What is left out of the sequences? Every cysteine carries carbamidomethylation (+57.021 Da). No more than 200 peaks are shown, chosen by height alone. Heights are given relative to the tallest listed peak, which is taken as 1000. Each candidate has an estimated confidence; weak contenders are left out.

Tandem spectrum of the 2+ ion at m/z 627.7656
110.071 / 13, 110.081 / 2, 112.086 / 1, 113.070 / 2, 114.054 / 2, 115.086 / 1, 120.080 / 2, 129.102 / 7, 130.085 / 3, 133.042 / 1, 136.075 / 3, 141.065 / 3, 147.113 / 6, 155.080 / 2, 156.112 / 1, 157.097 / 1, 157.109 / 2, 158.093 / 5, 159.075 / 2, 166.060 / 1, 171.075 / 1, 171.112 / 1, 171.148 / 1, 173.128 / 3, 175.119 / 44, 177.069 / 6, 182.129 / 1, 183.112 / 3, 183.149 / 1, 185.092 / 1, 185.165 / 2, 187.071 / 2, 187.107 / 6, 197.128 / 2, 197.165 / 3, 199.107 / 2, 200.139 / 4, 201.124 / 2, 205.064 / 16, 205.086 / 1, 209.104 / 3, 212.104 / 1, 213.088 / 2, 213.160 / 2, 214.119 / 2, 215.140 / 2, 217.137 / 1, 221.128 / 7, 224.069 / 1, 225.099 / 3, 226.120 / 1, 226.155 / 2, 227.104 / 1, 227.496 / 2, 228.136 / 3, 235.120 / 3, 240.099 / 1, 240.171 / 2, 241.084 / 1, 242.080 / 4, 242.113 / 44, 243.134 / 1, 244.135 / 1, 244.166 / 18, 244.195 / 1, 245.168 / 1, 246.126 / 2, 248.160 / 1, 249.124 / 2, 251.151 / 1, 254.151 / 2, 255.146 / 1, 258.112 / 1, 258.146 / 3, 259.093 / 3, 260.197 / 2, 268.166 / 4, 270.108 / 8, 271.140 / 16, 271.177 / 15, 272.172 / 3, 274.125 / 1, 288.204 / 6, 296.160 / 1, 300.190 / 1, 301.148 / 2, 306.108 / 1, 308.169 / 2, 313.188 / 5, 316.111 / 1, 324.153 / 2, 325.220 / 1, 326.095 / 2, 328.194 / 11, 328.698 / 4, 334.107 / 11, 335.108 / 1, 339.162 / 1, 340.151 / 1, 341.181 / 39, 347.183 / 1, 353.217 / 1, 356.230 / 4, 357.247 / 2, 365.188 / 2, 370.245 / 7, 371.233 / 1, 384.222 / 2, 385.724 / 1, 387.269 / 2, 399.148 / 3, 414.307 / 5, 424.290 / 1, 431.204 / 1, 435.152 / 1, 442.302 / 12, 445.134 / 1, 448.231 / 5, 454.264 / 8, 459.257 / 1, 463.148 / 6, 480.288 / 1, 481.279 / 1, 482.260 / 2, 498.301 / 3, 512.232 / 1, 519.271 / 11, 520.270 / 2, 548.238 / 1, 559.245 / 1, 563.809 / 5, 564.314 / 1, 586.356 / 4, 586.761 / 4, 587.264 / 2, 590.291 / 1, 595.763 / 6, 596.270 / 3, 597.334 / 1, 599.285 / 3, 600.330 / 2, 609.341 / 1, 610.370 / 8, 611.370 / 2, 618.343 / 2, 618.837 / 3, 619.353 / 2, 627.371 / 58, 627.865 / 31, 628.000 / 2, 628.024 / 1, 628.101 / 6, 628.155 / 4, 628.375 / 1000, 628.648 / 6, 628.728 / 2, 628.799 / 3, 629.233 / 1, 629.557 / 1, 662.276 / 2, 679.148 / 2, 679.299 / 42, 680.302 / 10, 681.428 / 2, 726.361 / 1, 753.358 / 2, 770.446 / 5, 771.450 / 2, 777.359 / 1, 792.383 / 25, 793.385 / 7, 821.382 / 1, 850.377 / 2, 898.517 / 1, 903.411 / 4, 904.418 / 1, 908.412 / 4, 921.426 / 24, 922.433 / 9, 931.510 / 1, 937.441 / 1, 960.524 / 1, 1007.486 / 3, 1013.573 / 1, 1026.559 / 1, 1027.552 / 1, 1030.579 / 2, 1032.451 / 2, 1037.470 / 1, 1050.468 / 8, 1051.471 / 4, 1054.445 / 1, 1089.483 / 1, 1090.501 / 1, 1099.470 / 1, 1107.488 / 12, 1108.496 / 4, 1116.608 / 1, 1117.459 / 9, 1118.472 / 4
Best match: M[Oxidation]GEEICACIR
How sure: 0.99
Chemical formula: C48H83N15O18S3
Monoisotopic mass: 1253.5203 Da
Intensity explained: 17%
Bond coverage: 9 of 9
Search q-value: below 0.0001
Source protein: Medium-chain acyl-CoA ligase ACSF2, mitochondrial (ACSF2, Q17QJ1)
Protein's organism: Bos taurus
Observed mass: 1253.517 Da
Stretches of unproven order: none
What each peak is: 112.09 (immonium R-NH3), 133.04 (immonium C(cam)), 141.07 (b2-CH4SO), 157.11 (y1-H2O), 158.09 (y1-NH3), 175.12 (y1), 177.07 (a2), 205.06 (b2), 270.11 (b3-CH4SO), 271.18 (y2-NH3), 288.20 (y2), 306.11 (a3), 316.11 (internal-GEE), 334.11 (b3), 335.11 (b3 isotope), 340.15 (y5++), 399.15 (b4-CH4SO), 431.20 (y3-NH3), 435.15 (a4), 445.13 (b4-H2O), 448.23 (y3), 463.15 (b4), 512.23 (b5-CH4SO), 519.27 (y4), 520.27 (y4 isotope), 595.76 (precursor-CH4SO++), 596.27 (precursor-CH4SO++ isotope), 662.28 (y5-NH3), 679.30 (y5), 680.30 (y5 isotope), 792.38 (y6), 793.39 (y6 isotope), 903.41 (y7-H2O), 904.42 (y7-H2O isotope), 921.43 (y7), 922.43 (y7 isotope), 1032.45 (y8-H2O), 1050.47 (y8), 1051.47 (y8 isotope), 1089.48 (y9-H2O), 1107.49 (y9), 1108.50 (y9 isotope)

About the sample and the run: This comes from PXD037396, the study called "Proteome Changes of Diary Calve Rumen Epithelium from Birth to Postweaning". Sample from Bos taurus. Sample details: strain: Holstein; material: rumen epithelium. Peptides were generated by digestion with trypsin. Acquisition details: instrument Q Exactive HF, fragmentation HCD.